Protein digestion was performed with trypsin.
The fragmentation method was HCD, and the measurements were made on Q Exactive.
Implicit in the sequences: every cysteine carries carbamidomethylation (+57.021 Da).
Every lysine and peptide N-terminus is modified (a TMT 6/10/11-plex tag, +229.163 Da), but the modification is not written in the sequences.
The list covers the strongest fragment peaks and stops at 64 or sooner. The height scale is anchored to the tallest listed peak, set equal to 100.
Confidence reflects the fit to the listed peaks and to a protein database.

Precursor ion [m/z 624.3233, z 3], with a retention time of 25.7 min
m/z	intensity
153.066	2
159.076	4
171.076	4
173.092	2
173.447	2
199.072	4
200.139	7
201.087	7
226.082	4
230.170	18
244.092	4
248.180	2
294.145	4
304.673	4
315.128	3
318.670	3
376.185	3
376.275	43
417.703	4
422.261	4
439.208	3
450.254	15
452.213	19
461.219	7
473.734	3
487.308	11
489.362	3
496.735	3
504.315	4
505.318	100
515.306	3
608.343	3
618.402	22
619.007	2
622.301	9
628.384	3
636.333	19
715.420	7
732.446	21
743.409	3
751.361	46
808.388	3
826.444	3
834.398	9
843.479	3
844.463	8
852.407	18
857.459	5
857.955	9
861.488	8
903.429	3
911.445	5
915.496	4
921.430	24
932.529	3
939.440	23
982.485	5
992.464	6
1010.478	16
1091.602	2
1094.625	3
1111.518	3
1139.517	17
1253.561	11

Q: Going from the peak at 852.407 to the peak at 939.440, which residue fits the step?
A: The residue matching the gap of 87.033 is serine (S), residue mass 87.032.

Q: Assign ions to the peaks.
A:
  159.076 internal SA
  173.092 internal AE-CO
  201.087 internal AE
  226.082 internal EN-H2O
  230.170 cleaved tag
  244.092 internal EN
  315.128 internal AEN
  376.275 y1
  422.261 a2
  450.254 b2
  487.308 y2-H2O
  505.318 y2
  608.343 a3
  618.402 y3
  636.333 b3
  715.420 y4-NH3
  732.446 y4
  751.361 b4
  834.398 b5-H2O
  843.479 y5-H2O
  844.463 y5-NH3
  852.407 b5
  861.488 y5
  911.445 a6
  915.496 y6-NH3
  921.430 b6-H2O
  932.529 y6
  939.440 b6
  982.485 a7
  992.464 b7-H2O
  1010.478 b7
  1111.518 a8
  1139.517 b8
  1253.561 b9

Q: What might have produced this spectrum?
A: GYWDTSAENIEK, probability 0.99

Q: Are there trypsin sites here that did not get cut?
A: None were missed.

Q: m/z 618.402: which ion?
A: The peak at m/z 618.402 is assigned to y3, which represents the last 3 residues (IEK), charge 1+.